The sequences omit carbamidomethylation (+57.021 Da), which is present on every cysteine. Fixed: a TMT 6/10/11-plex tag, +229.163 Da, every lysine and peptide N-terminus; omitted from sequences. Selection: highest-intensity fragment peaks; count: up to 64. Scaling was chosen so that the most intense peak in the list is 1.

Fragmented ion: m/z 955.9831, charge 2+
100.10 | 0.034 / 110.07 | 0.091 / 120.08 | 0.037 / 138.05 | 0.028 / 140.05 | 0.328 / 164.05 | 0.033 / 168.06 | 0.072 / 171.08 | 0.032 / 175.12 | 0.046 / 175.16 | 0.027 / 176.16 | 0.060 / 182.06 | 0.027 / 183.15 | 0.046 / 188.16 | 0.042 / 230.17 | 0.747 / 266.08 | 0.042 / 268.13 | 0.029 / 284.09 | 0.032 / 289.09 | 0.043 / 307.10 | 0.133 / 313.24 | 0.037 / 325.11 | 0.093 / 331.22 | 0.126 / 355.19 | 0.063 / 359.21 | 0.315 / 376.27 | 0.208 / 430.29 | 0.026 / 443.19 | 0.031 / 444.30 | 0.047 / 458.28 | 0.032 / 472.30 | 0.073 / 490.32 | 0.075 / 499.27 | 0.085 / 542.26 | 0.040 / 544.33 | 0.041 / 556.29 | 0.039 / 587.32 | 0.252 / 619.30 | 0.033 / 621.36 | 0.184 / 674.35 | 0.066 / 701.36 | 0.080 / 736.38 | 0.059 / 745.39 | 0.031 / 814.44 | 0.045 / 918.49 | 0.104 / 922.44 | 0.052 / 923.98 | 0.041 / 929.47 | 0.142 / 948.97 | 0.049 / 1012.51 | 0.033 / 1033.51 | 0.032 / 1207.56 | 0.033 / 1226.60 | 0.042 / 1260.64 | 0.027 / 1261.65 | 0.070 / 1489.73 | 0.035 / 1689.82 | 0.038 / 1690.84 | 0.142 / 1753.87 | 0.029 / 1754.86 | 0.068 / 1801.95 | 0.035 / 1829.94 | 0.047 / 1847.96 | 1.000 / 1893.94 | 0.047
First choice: EIDNLDM(ox)VDMNK
Confidence: 99%
Modified residues: oxidation on M7
Molecular formula: C74[13C]8H137N17[15N]2O28S2
Calculated monoisotopic mass: 1909.9531 Da
Error: -0.8 ppm
Bonds covered: 10 of 11
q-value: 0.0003
Species: Nematostella vectensis
Precursor neutral mass: 1909.952 Da
Fragment assignments:
mz,ion
230.17,whole tag
331.22,a1
359.21,b1
376.27,y1
444.30,a2
472.30,b2
490.32,y2
587.32,b3
621.36,y3
701.36,b4
736.38,y4
814.44,b5
918.49,y6-CH4SO
923.98,precursor-CH4SO^2
929.47,b6
1012.51,b7-CH4SO
1033.51,y7-CH4SO
1260.64,y9-CH4SO

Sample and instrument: The sample was sourced from Nematostella vectensis. Experimental condition: material: decellularized mesoglea (extracellular matrix). Peptides were generated by digestion with trypsin. Instrument | Q Exactive.